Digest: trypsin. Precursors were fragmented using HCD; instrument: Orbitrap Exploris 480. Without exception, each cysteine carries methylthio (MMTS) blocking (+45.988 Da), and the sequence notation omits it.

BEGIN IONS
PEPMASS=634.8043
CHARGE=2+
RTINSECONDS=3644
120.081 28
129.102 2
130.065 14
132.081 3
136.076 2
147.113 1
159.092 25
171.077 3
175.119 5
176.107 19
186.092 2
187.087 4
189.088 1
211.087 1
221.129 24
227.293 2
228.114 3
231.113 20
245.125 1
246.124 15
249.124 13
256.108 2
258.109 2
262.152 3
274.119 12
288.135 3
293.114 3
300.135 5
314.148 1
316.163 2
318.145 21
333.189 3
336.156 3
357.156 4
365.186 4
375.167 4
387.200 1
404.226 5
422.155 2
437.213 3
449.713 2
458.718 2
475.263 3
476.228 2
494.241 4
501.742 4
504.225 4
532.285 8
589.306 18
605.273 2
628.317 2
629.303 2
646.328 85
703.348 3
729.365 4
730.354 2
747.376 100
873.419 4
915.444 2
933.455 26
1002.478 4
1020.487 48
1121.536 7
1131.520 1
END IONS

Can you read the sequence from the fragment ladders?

The precursor ion at m/z 634.8043 carries charge 2+, so its neutral mass is 1267.594 Da.

Stepping through the y ions from the C-terminus, beginning from water plus a proton (19.018):
y1 175.119: +156.101 = R
y2 262.152: +87.033 = S
y3 333.189: +71.037 = A
y4 404.226: +71.037 = A
y5 475.263: +71.037 = A
y6 532.285: +57.022 = G
y7 589.306: +57.021 = G
y8 646.328: +57.022 = G
y9 747.376: +101.048 = T
y10 933.455: +186.079 = W
y11 1020.487: +87.032 = S
y12 1121.536: +101.049 = T
End of the y ladder to MH+: 147.07 = F

b series, reading in from the N-terminus, initial value a proton (1.007):
b2 249.124: +248.117 = a mass that would fit F + T
b3 336.156: +87.032 = S

The sequence assigned to this spectrum is FTSWTGGGAAASR, and its computed mass is 1267.595 Da.

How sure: very high, 99%
Explained peaks:
747.38: y9
646.33: y8
1020.49: y11
120.08: imm(F)
933.46: y10
159.09: imm(W)
221.13: a2
318.15: b3-H2O
231.11: b2-H2O
589.31: y7
246.12: SW-CO internal
249.12: b2
274.12: SW internal
532.29: y6
1121.54: y12
175.12: y1
404.23: y4
501.74: y11-H2O²⁺
375.17: TSW internal
357.16: TSW-H2O internal
1002.48: y11-H2O
504.23: b4-H2O
729.37: y9-H2O
365.19: y9-H2O²⁺
333.19: y3
288.14: WT internal
475.26: y5
171.08: TS-H2O internal
262.15: y2
336.16: b3
730.35: y9-NH3
605.27: b5-H2O
629.30: y8-NH3
256.11: SW-H2O internal
915.44: y10-H2O
458.72: y10-NH3²⁺
628.32: y8-H2O
316.16: y3-NH3
387.20: y4-NH3
189.09: TS internal
245.13: y2-NH3